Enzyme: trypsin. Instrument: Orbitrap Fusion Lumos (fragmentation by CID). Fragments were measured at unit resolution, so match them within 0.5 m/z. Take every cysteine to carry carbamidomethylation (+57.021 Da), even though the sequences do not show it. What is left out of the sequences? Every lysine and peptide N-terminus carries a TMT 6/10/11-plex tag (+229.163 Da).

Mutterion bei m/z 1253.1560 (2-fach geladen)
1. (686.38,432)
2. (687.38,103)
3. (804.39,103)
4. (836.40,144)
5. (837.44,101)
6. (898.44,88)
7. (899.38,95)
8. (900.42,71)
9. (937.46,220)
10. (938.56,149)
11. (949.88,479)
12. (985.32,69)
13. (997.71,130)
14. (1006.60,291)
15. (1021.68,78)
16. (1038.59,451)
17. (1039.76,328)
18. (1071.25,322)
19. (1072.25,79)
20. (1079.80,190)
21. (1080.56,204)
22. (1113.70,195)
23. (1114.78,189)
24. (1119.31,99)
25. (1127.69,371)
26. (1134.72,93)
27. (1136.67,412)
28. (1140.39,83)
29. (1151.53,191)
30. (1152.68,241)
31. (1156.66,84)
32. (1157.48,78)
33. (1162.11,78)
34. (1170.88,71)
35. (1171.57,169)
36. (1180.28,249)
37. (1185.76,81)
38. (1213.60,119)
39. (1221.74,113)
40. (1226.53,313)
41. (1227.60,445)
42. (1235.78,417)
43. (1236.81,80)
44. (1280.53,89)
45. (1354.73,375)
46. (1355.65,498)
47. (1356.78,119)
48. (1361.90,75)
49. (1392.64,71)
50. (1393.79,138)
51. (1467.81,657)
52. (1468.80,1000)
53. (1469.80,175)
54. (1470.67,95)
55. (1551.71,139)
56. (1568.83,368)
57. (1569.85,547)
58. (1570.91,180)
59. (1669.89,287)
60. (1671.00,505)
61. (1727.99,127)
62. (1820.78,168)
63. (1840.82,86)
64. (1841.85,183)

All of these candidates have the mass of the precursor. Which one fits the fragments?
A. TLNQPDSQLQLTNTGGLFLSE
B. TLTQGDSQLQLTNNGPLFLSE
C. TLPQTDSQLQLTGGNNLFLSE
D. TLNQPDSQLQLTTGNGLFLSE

TLNQPDSQLQLTTGNGLFLSE (D).

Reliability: firm, 99%
Fragment annotation: 836.40 [y8]; 937.46 [y9]; 1038.59 [y10]; 1151.53 [y11]; 1392.64 [y13]; 686.38 [b4]; 898.44 [b6]; 985.32 [b7]; 1113.70 [b8]; 1226.53 [b9]; 1354.73 [b10]; 1467.81 [b11]; 1568.83 [b12]; 1669.89 [b13]; 1840.82 [b15]; 1021.68 [y10-NH3]; 687.38 [b4 isotope]; 938.56 [y9 isotope]; 1039.76 [y10 isotope]